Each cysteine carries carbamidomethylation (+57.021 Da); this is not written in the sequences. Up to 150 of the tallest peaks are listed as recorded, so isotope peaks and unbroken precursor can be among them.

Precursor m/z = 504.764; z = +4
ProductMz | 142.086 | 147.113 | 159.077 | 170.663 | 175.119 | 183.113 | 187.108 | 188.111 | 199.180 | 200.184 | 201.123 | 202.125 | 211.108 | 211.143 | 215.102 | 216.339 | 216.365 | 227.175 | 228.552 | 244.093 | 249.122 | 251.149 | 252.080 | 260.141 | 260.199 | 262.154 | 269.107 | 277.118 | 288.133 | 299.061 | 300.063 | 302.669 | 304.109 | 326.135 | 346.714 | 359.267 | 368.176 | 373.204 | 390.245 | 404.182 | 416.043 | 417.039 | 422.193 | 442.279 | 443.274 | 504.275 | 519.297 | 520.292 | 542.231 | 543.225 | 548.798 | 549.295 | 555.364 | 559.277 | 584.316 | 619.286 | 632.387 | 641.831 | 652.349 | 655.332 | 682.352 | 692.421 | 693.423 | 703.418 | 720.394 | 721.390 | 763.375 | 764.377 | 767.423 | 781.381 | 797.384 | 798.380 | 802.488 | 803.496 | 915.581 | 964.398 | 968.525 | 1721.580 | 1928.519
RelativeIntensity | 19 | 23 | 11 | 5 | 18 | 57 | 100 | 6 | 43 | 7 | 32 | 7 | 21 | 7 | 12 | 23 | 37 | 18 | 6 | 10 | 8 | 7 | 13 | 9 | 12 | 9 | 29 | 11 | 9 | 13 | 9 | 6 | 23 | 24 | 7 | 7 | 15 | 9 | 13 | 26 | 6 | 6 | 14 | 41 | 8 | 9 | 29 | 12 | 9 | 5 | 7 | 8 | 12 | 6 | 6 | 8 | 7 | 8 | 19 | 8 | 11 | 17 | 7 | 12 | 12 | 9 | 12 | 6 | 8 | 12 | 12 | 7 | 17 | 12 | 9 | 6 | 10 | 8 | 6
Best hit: DVMHVMGGHHIVALCVLK (0.99)
Modified residues: only the fixed ones; Chemical formula: C88H146N26O22S3; Monoisotopic mass: 2015.0267 Da; Share of listed intensity explained: 25%; Backbone bonds with an ion: 11 of 17; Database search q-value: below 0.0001; Source protein: Hypoxanthine phosphoribosyltransferase (LOC510369, G3N0T0); Position in protein: 62-79; Protein's organism: Bos taurus; Observed mass: 2015.027 Da; Residues the ladder does not order: D1-V2, M3-H4, V5-H9
Interpreted peaks: 187.108 = a2; 519.297 = y4; 147.113 = y1; 802.488 = y7; 368.176 = internal VMH; 215.102 = b2; 260.199 = y2; 803.496 = y7 isotope; 703.418 = y6; 542.231 = b10-H2O++; 915.581 = y8; 767.423 = y14++; 359.267 = y3; 632.387 = y5; 964.398 = b9; 188.111 = a2 isotope
Likely interfering peptide: HFHPLFEYFDYESRK, charge 4, m/z 504.49; its peaks: 390.245 = y3; 422.193 = b3; 682.352 = y5; 797.384 = y6

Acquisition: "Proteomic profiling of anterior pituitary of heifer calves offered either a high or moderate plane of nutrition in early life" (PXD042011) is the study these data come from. organism=Bos taurus. Sample details: material: anterior pituitary; time: 21 weeks of age. The proteins underwent trypsin digestion. The instrument in this experiment was Q Exactive HF; ions were fragmented by HCD.